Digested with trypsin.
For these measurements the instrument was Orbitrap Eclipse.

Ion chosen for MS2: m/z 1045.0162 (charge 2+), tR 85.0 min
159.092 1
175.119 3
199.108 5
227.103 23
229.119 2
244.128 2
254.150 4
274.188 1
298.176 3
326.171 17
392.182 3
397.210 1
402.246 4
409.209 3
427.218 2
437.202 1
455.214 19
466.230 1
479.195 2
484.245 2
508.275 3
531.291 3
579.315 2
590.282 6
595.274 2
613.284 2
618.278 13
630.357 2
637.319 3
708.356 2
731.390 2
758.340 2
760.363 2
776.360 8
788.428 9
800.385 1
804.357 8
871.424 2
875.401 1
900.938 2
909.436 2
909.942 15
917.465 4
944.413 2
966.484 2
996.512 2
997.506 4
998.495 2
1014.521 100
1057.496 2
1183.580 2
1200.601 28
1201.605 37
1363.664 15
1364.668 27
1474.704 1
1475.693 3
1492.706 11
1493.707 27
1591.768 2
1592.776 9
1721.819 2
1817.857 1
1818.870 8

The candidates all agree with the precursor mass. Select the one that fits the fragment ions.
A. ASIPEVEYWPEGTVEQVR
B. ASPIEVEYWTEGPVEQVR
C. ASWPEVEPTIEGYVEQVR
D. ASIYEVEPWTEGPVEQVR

Candidate A: ASIPEVEYWPEGTVEQVR. A count of matched b and y ions gives 14 for A, 11 for B, 5 for C and 9 for D.

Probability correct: 0.99
Identified fragments: 1014.521 is y9, 1201.605 is y10 13C, 1200.601 is y10, 227.103 is internal PE, 455.214 is internal PEVE, 326.171 is internal PEV, 1363.664 is y11, 618.278 is internal PEVEY, 1492.706 is y12, 788.428 is y7, 804.357 is internal PEVEYW, 199.108 is internal PE-CO, 917.465 is y8, 402.246 is y3, 254.150 is b3-H2O, 175.119 is y1, 298.176 is internal SIP, 1475.693 is y12-NH3, 392.182 is internal VEY, 531.291 is y4, 909.436 is y15++, 1591.768 is y13, 579.315 is b6-H2O, 427.218 is internal SIPE, 996.512 is y9-H2O, 1183.580 is y10-NH3, 229.119 is internal EV, 708.356 is b7-H2O, 630.357 is y5, 871.424 is b8-H2O, 1057.496 is b9-H2O, 613.284 is internal PEGTVE, 479.195 is internal EYW, 1817.857 is y15, 159.092 is imm W, 274.188 is y2, 1474.704 is y12-H2O